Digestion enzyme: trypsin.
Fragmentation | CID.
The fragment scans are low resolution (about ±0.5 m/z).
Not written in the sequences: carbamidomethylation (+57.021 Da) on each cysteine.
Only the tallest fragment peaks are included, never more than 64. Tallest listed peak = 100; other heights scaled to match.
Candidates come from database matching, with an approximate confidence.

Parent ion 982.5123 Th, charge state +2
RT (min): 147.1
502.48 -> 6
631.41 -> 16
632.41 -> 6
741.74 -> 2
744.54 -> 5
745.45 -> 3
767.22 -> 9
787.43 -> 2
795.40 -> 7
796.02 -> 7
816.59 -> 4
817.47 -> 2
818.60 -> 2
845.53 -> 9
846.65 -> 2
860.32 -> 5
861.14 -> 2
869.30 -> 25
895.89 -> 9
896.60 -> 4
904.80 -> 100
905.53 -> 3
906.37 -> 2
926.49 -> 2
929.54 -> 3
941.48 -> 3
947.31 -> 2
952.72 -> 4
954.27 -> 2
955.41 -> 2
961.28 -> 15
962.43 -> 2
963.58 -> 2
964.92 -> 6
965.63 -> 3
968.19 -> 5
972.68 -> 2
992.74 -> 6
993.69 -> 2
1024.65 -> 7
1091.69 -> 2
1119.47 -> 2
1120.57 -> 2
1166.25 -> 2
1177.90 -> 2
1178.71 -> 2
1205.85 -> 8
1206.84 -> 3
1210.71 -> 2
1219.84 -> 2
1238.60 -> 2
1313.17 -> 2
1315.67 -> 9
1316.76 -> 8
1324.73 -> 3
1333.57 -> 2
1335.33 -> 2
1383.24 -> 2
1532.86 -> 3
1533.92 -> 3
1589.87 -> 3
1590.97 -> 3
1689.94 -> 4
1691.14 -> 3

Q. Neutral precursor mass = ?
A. The value is 1963.010 Da, the product of (m/z − 1.00728) and 2.

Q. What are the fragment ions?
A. 502.48 [y4], 631.41 [y5], 744.54 [y6], 845.53 [y7], 992.74 [y8], 1205.85 [y10], 1532.86 [y13], 767.22 [y13(2+)], 1589.87 [y14], 869.30 [y15(2+)], 904.80 [y16(2+)], 972.68 [b9], 1689.94 [b15], 1315.67 [b12-H2O], 632.41 [y5+i], 846.65 [y7+i], 993.69 [y8+i], 1206.84 [y10+i], 1533.92 [y13+i], 1590.97 [y14+i], 1691.14 [b15+i]

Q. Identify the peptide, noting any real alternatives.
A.
1) [+43.0058]-IAFGPTENVFTIENLQK: strong

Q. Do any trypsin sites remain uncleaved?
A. Missed sites: 0.